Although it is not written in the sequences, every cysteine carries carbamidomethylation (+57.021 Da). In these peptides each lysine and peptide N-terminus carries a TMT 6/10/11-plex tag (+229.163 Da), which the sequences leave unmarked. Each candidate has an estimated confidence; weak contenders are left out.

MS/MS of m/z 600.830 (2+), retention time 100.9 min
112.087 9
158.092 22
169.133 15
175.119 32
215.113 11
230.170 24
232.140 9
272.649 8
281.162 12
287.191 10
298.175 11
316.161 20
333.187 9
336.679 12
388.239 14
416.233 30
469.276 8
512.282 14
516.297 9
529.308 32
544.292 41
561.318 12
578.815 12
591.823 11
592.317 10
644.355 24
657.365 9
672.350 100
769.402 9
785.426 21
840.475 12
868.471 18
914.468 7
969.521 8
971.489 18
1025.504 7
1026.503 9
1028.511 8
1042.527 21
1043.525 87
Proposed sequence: GEQQPVTGR
Reliability: secure
Competing matches: none
Modifications: only the fixed ones; Chemical formula: C47[13C]4H86N15[15N]O17; Calculated monoisotopic mass: 1199.6461 Da; Bond coverage: 8 of 8; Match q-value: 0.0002; From protein: Kinesin motor domain-containing protein (CHLRE_12g546100v5, A0A2K3D6I6); Residues: 294-302; Organism: Chlamydomonas reinhardtii; Neutral mass: 1199.645 Da
Peak assignments:
  112.087 imm(R-NH3)
  158.092 y1-NH3
  175.119 y1
  215.113 y2-NH3
  230.170 tag ion
  232.140 y2
  287.191 b1
  298.175 internal-PVT
  316.161 y3-NH3
  333.187 y3
  388.239 a2
  416.233 b2
  512.282 y5-NH3
  516.297 a3
  529.308 y5
  544.292 b3
  591.823 precursor-H2O²⁺
  592.317 precursor-NH3²⁺
  644.355 a4
  657.365 y6
  672.350 b4
  769.402 b5
  785.426 y7
  840.475 a6
  868.471 b6
  914.468 y8
  969.521 b7

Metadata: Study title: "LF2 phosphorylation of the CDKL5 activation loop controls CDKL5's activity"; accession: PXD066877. The specimen is from Chlamydomonas reinhardtii. Flagella proteins separated by SDS-PAGE, in-gel trypsin digestion, TMT 6-plex labelling, high-pH reversed-phase fractionation (8 fractions) or Fe-NTA phosphopeptide enrichment; nanoLC C18 on Q Exactive Plus or Orbitrap Fusion. Experimental condition: method: TMT 6-plex, Q Exactive Plus. Proteins were digested with trypsin. Fragmentation used: HCD.